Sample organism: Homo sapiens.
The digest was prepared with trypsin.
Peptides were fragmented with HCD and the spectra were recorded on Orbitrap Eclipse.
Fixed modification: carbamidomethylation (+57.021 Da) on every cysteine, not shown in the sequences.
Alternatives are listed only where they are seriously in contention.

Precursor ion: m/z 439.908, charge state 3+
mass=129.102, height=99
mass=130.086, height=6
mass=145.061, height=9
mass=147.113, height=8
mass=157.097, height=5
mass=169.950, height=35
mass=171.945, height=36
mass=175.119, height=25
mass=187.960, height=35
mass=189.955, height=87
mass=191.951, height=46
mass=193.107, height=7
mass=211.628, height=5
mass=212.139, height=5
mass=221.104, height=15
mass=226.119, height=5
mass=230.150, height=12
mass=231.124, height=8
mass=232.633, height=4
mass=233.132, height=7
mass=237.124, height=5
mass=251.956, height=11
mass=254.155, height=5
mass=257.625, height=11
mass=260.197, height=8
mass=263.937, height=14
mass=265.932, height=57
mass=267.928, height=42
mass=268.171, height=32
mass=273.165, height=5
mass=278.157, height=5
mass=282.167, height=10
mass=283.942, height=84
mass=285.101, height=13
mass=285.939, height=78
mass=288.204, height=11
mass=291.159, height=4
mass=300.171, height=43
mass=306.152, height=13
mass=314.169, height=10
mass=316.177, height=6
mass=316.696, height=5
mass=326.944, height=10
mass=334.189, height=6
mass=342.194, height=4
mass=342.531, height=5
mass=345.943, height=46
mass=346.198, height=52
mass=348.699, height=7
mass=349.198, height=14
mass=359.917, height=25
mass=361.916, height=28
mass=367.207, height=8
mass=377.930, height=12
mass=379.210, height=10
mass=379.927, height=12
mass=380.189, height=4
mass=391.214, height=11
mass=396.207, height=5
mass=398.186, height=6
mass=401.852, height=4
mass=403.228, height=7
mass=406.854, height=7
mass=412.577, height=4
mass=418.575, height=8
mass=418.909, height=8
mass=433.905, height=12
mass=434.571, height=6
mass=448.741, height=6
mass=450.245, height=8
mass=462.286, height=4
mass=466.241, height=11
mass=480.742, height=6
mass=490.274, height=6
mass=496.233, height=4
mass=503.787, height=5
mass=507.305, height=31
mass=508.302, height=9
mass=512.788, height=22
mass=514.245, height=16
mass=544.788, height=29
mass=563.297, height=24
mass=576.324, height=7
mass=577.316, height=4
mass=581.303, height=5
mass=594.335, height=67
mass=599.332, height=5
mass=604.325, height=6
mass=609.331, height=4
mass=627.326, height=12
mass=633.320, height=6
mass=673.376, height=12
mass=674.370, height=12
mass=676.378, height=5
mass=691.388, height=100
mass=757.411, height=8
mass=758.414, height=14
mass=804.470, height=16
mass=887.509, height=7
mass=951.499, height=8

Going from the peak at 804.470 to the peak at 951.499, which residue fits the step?
The gap comes to 147.029. The residue that fits is methionine (M) with oxidation, residue mass 147.035.

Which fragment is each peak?
129.10 is y1-H2O | 130.09 is y1-NH3 | 147.11 is y1 | 212.14 is b2-H2O | 230.15 is b2 | 254.16 is y4++ | 257.63 is b4++ | 314.17 is b5++ | 346.20 is y6++ | 349.20 is b3-H2O | 367.21 is b3 | 398.19 is internal HM(ox)L | 418.58 is precursor-CH4SO+++ | 418.91 is precursor-CH4SO+++ iso1 | 433.91 is precursor-H2O+++ | 450.25 is b4-CH4SO | 490.27 is y4-NH3 | 496.23 is b4-H2O | 507.31 is y4 | 512.79 is y9-CH4SO++ | 514.25 is b4 | 544.79 is y9++ | 576.32 is y5-H2O | 577.32 is y5-NH3 | 594.34 is y5 | 599.33 is a5 | 627.33 is b5 | 673.38 is y6-H2O | 674.37 is y6-NH3 | 691.39 is y6 | 804.47 is y7 | 887.51 is y8-CH4SO | 951.50 is y8

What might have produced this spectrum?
{"TKHM(ox)LPSGFRK": 0.99}

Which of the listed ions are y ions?
y1, y4, y5, y6, y7, y8 and y9.

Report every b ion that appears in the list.
b2, b3, b4 and b5.